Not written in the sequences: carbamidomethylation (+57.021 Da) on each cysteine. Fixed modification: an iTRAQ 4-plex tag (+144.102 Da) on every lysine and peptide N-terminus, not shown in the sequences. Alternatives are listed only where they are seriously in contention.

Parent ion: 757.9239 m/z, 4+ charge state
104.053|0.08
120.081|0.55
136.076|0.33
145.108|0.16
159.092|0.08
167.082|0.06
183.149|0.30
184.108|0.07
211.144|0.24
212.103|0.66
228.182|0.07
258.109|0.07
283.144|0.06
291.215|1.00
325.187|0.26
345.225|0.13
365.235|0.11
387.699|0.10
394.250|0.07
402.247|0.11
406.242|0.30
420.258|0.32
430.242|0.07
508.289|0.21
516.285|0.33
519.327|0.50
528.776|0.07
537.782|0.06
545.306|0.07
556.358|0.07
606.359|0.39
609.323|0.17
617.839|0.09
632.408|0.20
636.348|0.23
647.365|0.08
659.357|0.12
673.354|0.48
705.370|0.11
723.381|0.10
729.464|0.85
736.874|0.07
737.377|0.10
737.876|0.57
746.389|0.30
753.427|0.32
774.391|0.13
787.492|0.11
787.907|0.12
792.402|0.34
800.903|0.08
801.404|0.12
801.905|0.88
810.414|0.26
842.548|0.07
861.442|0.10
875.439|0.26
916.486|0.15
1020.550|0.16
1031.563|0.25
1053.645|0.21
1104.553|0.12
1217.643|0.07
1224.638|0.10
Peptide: ALAKDEDWQEQFLIPNLPLIDK 99%
Modifications: only the fixed ones; Calculated monoisotopic mass: 3027.6646 Da; Precursor error: +0.6 ppm; Intensity explained: 64%; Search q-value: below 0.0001; From protein: Nipsnap homolog 3A (Nipsnap3a, B1AWZ3); Protein positions: 102-123; Organism: Mus musculus; Precursor neutral mass: 3027.666 Da
Peaks accounted for: imm F (120.081), intact tag (145.108), imm W (159.092), internal IP-CO (183.149), internal PN-CO (184.108), internal IP (211.144), internal PN (212.103), internal QE (258.109), y1 (291.215), internal IPN (325.187), y5^2+ (365.235), b5^2+ (394.250), y2 (406.242), b7^2+ (516.285), y3 (519.327), b8^2+ (609.323), y4 (632.408), b9^2+ (673.354), y5 (729.464), b10^2+ (737.876), precursor-H2O^4+ (753.427), b5 (787.492), b11^2+ (801.905), y6 (842.548), b12^2+ (875.439), b7 (1031.563), y8 (1053.645), b8 (1217.643)

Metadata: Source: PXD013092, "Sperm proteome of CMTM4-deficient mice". Sample origin: Mus musculus. Recorded for this sample: material: sperm; itraq mix: Cmtm4 knockout and wild type. Proteolysis: trypsin. What were the spectra measured on? Q Exactive.